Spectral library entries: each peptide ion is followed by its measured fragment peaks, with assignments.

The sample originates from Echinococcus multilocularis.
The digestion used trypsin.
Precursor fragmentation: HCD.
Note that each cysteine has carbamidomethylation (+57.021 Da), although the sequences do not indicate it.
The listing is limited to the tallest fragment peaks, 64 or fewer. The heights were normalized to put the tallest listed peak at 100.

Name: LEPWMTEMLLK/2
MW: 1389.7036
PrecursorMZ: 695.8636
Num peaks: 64
101.07 43
102.06 13 imm. E
110.07 25
120.08 100
125.07 25
129.10 26 y1-H2O
130.09 12 y1-NH3
136.08 49
143.12 8
147.11 25 y1
159.09 19 imm. W
175.12 33
177.10 29
183.15 8
185.09 7
197.13 14
199.11 10
199.18 7
201.12 7
205.10 25
211.14 8
214.15 7
215.14 43 a2
215.63 9
215.66 19
217.13 10
219.15 14
227.10 17
232.14 8
242.15 12
243.13 24 b2
245.13 9
247.14 8
256.14 37
260.20 10 y2
284.14 47
314.14 10
333.16 21
362.14 8 internal MTE
371.19 9
373.28 9 y3
386.19 18
403.21 32
415.18 8 internal PWM
502.28 14
504.32 7 y4
574.79 15 y9^2
612.38 11
663.35 7
672.32 7
688.36 15
689.35 8
734.41 19 y6
775.39 24
835.44 8
865.45 47 y7
888.47 11
944.49 20
945.50 57
1043.56 7
1051.53 19 y8
1058.58 23
1148.57 11 y9
1152.66 9
Match confidence: 90%

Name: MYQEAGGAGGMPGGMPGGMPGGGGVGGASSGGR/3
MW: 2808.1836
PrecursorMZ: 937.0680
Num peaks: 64
212.10 50 internal PGG
216.61 4
229.13 6
258.11 3 internal QE
267.12 3 a2
267.14 23
269.12 3 internal PGGG
272.17 2
289.16 2 y3
292.13 3 internal YQ
302.66 2
315.15 16
326.15 6 internal PGGGG
329.14 3 internal QEA
343.14 18 internal GGMP
376.19 3 y4
397.22 8
423.17 2 b3
425.22 5
426.21 2
457.19 2
463.23 5 y5
478.24 4
482.20 2
497.21 4
512.23 2
534.26 2 y6
536.76 36 y14^2
552.21 2 b4
554.24 6
591.29 7 y7
609.28 7
611.24 3
613.24 2
623.25 2 b5
631.27 2
648.31 32 y8
657.28 2
661.27 3
685.28 7
707.83 17 y18^2
737.29 2 b7
747.37 4 y9
775.30 3
804.40 5 y10
808.33 3 b8
861.42 8 y11
878.89 5 y22^2
904.37 3 b10-H2O
905.36 2 b10-NH3
918.44 11 y12
922.37 6 b10
975.46 19 y13
1035.40 4 b11-H2O
1036.38 2 b11-NH3
1053.41 8 b11
1054.48 4
1072.51 100 y14
1203.54 3 y15
1260.57 3 y16
1264.50 3 b14
1317.60 3 y17
1395.55 2 b15
1414.65 18 y18
Match confidence: 99%

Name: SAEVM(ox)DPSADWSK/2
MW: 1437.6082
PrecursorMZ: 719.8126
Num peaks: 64
101.07 15
102.06 5 imm. E
120.08 7
129.10 27 y1-H2O
130.09 6 y1-NH3
131.08 15 a2
136.08 3
147.11 7 y1
159.08 22 b2
159.09 4 imm. W
172.07 26
175.12 24
216.37 12
216.39 6
231.11 12
234.15 6 y2
239.15 12
240.13 19
249.12 19
257.16 13
259.11 10
262.14 5
263.07 6
274.12 4
274.19 37
276.13 5
285.16 15
288.12 19 b3
302.11 5
302.64 8
358.14 5
371.16 4
383.20 9
387.17 4
400.23 100
420.22 8 y3
517.77 4
535.25 5 y4
588.34 8
624.27 4
628.34 11
635.31 4
661.80 8
676.37 4
678.32 6
696.34 3
725.38 4
743.37 16
772.36 4 y7-H2O
780.37 4
790.37 27 y7
905.40 7 y8
906.43 32
926.47 7
979.48 4
988.43 4
1034.53 12
1041.50 14
1042.49 4
1049.42 5
1052.43 5 y9
1154.57 6
1162.57 4
1164.44 14
Match confidence: 99%